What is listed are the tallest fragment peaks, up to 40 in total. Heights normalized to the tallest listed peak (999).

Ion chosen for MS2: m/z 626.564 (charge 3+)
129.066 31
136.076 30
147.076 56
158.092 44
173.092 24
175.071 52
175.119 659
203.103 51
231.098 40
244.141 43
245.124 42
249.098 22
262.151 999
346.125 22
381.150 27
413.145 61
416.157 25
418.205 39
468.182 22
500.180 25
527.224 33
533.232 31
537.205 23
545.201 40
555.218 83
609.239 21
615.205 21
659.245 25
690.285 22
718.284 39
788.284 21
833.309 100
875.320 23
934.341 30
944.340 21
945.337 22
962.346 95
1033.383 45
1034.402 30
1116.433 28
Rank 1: SSNEHYDEATEDSC(+47.98)SR [very likely, 90%]
Theoretical neutral mass: 1876.6653 Da
Matched intensity: 91%
Bond coverage: 11 of 15
Order taken from the database: N3-H5, T10-E11
Ions assigned: 136.076 = immonium Y; 147.076 = a2; 158.092 = y1-NH3; 173.092 = int. AT; 175.071 = b2; 175.119 = y1; 203.103 = int. TE-CO; 231.098 = int. TE; 244.141 = y2-H2O; 245.124 = y2-NH3; 262.151 = y2; 346.125 = int. TED; 381.150 = int. NEH; 413.145 = y3; 416.157 = int. HYD; 468.182 = int. SNEH; 500.180 = y4; 527.224 = a5; 537.205 = b5-H2O; 545.201 = int. EHYD; 555.218 = b5; 615.205 = y5; 690.285 = a6; 718.284 = b6; 833.309 = b7; 944.340 = b8-H2O; 945.337 = b8-NH3; 962.346 = b8; 1033.383 = b9; 1116.433 = b10-H2O

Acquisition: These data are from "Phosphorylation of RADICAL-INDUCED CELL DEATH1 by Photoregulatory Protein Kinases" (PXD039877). The sample was sourced from Arabidopsis thaliana. Experimental condition: material: recombinant GST-RCD1 protein; extract: TiO2 phosphopeptide enrichment. Enzymatic digestion was performed using trypsin. Fragment spectra were generated by HCD and measured on Q Exactive HF.